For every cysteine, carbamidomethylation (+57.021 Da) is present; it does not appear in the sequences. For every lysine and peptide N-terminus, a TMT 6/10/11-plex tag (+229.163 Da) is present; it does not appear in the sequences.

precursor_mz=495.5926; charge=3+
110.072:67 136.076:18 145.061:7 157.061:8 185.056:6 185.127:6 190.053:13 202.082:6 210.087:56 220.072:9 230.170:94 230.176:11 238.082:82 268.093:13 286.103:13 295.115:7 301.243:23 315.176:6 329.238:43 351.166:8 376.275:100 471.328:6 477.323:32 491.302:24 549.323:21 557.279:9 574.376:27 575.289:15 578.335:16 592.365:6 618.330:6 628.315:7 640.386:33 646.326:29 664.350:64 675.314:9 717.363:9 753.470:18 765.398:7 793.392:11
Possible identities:
* VYGDENSDK: confident, 99%
Modifications: only the fixed ones
Formula: C58[13C]8H103N13[15N]2O23
Calculated monoisotopic mass: 1483.7560 Da
Share of listed intensity explained: 45%
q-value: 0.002
Source protein: C-Jun-amino-terminal kinase-interacting protein 4 (SPAG9, O60271)
Protein positions: 1192-1200
Species: Homo sapiens
Precursor neutral mass: 1483.756 Da
Stretches of unproven order: Y2-G3
Fragment ions: 136.076 [imm. Y], 230.170 [intact tag], 301.243 [a1], 329.238 [b1], 376.275 [y1], 491.302 [y2], 549.323 [b3], 578.335 [y3], 664.350 [b4], 765.398 [a5], 793.392 [b5]

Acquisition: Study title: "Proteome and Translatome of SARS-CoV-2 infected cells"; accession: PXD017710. The biological source of the sample is Homo sapiens. The sample: run type: fraction series; material: cells; fraction: 2. Digestion protease: trypsin. The instrument was Q Exactive HF, and the fragmentation method was HCD.